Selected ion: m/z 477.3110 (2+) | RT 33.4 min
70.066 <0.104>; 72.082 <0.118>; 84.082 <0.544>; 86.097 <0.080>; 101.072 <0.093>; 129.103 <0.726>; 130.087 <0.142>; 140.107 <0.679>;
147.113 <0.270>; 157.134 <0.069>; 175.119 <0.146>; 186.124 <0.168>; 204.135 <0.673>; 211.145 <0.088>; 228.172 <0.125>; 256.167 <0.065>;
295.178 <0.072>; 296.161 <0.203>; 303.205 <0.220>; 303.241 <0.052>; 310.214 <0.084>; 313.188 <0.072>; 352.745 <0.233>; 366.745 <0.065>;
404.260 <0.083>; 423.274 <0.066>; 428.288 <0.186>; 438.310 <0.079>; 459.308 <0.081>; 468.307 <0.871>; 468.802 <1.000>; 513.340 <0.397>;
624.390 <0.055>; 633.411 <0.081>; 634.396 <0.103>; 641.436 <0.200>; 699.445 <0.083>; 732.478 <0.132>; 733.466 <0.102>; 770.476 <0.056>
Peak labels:
y1+ +K 147.113
y2+ +G 204.135
y3+ +V 303.205
y5+ +PL 513.340
y6+ +K 641.436
b2+ +QK[Propionyl] 313.188
b7++ 404.260
y1-H2O+ 129.103
y1-NH3+ 130.087
y2-H2O+ 186.124
b2-H2O+ 295.178
b2-NH3+ 296.161
b3-H2O+ 423.274
b5-H2O+ 633.411
b5-NH3+ 634.396
b6-H2O+ 732.478
b6-NH3+ 733.466
b6-H2O++ 366.745
a1+ 101.072
parent-H2O++ 468.307
parent-NH3++ 468.802
int. PL 211.145
int. PLV 310.214
int. KPLV 438.310
immonium P 70.066
immonium V 72.082
immonium K-NH3 84.082
immonium L/I 86.097
Leading candidate: QK[Propionyl]KPLVGK 90%
Theoretical neutral mass: 952.6070 Da
Precursor error: +0.5 ppm
Taxon: Homo sapiens
Neutral mass: 952.607 Da

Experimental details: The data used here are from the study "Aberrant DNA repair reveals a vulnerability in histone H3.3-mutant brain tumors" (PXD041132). Sample species: Homo sapiens. Conditions of this sample: strain: U2OS; material: cells (histone gel bands from total extract). Proteolytic enzyme: trypsin. Run on Q Exactive HF, fragmented with HCD.